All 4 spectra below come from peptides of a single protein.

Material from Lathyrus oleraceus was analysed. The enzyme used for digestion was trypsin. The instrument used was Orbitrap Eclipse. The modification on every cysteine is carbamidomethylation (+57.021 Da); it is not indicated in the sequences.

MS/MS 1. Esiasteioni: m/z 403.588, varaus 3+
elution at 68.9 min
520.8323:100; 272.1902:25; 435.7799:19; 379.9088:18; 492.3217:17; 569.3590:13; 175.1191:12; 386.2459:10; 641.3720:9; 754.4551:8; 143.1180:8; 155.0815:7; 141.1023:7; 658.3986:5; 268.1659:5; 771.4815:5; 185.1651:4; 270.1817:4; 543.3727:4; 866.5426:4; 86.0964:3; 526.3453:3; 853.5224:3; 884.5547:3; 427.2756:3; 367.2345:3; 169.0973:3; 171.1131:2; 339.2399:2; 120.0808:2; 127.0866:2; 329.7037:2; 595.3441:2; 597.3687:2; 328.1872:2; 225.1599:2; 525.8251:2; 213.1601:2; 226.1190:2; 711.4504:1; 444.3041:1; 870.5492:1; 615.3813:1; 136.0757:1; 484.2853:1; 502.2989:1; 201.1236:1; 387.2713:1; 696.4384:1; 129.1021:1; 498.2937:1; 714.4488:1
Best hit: APGLVIDVLRR 99%
Interpreted peaks:
ion	m/z
imm L/I	86.10
PG-28 internal	127.09
a2	141.10
GL-28 internal	143.12
PG internal	155.08
b2	169.10
GL internal	171.11
y1	175.12
LV-28 internal	185.17
LV internal	213.16
b3	226.12
PGL internal	268.17
GLV internal	270.18
y4(2+)	272.19
VID internal	328.19
y5(2+)	329.70
PGLV internal	367.23
y10(3+)	379.91
y6(2+)	386.25
y3-17	427.28
y7(2+)	435.78
y3	444.30
DVLR internal	484.29
y8(2+)	492.32
y9(2+)	520.83
y4-17	526.35
y4	543.37
y10(2+)	569.36
PGLVID internal	595.34
y5-17	641.37
y5	658.40
y6-17	754.46
y6	771.48
y7-17	853.52
y7	870.55

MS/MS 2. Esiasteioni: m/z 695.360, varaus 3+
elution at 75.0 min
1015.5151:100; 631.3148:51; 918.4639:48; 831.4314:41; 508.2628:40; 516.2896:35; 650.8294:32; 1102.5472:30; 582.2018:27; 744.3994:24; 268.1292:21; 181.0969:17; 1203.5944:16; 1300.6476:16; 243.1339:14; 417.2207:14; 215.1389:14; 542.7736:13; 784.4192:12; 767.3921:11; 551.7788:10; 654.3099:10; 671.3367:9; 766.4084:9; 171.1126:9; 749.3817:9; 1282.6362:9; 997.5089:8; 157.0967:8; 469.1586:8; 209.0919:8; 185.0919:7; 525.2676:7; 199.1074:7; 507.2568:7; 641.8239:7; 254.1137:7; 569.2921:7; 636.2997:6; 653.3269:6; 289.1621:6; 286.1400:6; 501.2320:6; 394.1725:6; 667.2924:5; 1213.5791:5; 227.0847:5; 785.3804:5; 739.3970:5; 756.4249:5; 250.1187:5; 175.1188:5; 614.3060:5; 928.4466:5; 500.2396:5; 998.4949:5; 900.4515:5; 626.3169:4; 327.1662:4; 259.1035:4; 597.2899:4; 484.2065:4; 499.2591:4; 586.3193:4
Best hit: LESNGIGLPTSPSSLDVQNR 99%
Interpreted peaks:
ion	m/z
SP-28 internal	157.10
GI internal	171.11
y1	175.12
PT-18 internal	181.10
SP internal	185.09
PT internal	199.11
a2	215.14
b2	243.13
SNG internal	259.10
PTS-18 internal	268.13
PTS internal	286.14
y2	289.16
y3	417.22
b5-17	484.21
y4-17	499.26
b5	501.23
y9(2+)	508.26
y4	516.29
y10-18(2+)	542.77
y10(2+)	551.78
b6-17	597.29
y5	631.31
y12-18(2+)	641.82
y12(2+)	650.83
b7-18	653.33
b7-17	654.31
b7	671.34
y6	744.40
a8	756.42
b8-18	766.41
b8-17	767.39
b8	784.42
y7	831.43
y8-18	900.45
y8	918.46
y9-18	997.51
y9-17	998.49
y9	1015.52
y10	1102.55
y11	1203.59
y12-18	1282.64
y12	1300.65

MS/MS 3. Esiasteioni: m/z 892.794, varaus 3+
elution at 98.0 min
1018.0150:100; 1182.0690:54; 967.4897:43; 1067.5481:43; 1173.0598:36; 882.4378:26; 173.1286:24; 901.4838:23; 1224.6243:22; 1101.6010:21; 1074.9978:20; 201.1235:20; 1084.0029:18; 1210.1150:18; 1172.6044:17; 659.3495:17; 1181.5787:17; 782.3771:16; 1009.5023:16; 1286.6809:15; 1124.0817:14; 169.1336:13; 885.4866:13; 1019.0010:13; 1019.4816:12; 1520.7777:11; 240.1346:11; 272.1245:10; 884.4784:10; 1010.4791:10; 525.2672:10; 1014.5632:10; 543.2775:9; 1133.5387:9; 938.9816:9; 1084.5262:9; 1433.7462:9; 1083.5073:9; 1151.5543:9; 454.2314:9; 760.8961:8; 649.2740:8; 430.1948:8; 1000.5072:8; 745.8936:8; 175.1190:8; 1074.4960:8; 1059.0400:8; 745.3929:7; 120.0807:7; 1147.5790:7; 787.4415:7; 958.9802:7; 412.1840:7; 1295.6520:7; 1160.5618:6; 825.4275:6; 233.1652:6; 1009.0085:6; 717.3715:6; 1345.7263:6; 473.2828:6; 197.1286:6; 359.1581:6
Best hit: ASVGDLVTGINESFNASINKGENALR 99%
Interpreted peaks:
ion	m/z
imm F	120.08
VT-28 internal	173.13
y1	175.12
VT internal	201.12
b3-18	240.13
VGD internal	272.12
SVGD internal	359.16
b5-18	412.18
b5	430.19
y4	473.28
b6-18	525.27
b6	543.28
y6	659.35
y13(2+)	717.37
y14(2+)	760.90
y7	787.44
y16(2+)	882.44
y8	901.48
y17(2+)	938.98
y18-17(2+)	958.98
y18(2+)	967.49
b20-18(2+)	1000.51
y19-18(2+)	1009.01
y9	1014.56
y19(2+)	1018.02
y20-17(2+)	1059.04
y20(2+)	1067.55
y10	1101.60
y21(2+)	1124.08
y22-18(2+)	1172.60
y23(2+)	1210.12
y12	1286.68
y13	1433.75
y14	1520.78

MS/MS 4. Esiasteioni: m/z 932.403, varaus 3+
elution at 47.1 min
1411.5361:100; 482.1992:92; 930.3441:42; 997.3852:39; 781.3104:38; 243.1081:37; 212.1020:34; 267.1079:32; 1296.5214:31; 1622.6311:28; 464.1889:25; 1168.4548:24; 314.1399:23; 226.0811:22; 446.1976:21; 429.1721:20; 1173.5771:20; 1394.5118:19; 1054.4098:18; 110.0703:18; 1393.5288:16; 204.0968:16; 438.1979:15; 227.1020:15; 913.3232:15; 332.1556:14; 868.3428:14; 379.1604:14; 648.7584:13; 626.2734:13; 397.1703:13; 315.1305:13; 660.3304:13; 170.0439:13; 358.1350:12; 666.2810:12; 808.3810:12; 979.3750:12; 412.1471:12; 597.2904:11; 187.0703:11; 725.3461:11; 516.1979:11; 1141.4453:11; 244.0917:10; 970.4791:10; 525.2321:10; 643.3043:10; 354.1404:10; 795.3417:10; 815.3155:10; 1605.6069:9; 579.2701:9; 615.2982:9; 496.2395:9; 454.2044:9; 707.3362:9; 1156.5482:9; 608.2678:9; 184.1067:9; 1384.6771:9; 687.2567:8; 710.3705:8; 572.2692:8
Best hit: HESQPSDSEGNQDPNPESTVTLNQNA 99%
Interpreted peaks:
ion	m/z
imm H	110.07
PN-28 internal	184.11
y2-17	187.07
y2	204.10
PN internal	212.10
PE internal	227.10
NQ internal	243.11
QD internal	244.09
b2	267.11
y3-17	315.13
y3	332.16
b3	354.14
NQD internal	358.14
y4-17	429.17
PNPE internal	438.20
y4	446.20
a4	454.20
b4-18	464.19
b4	482.20
PNPES internal	525.23
PESTVT internal	615.30
PNPEST internal	626.27
y6-17	643.30
b12(2+)	648.76
y6	660.33
b6	666.28
b7	781.31
b8	868.34
b9-18	979.38
b9	997.39
b10	1054.41
y11-17	1156.55
b11	1168.45
y11	1173.58
b12	1296.52
y13	1384.68
b13-18	1393.53
b13-17	1394.51
b13	1411.54
b15-17	1605.61
b15	1622.63

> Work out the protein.
Rhodanese domain-containing protein (KIW84_052980, A0A9D4WRC5, Pisum sativum).

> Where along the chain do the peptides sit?
ASVGDLVTGINESFNASINKGENALR (142-167), APGLVIDVLRR (224-234), LESNGIGLPTSPSSLDVQNR (566-585), HESQPSDSEGNQDPNPESTVTLNQNA (593-618).

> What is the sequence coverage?
Of 618 residues, they cover 83 (13%).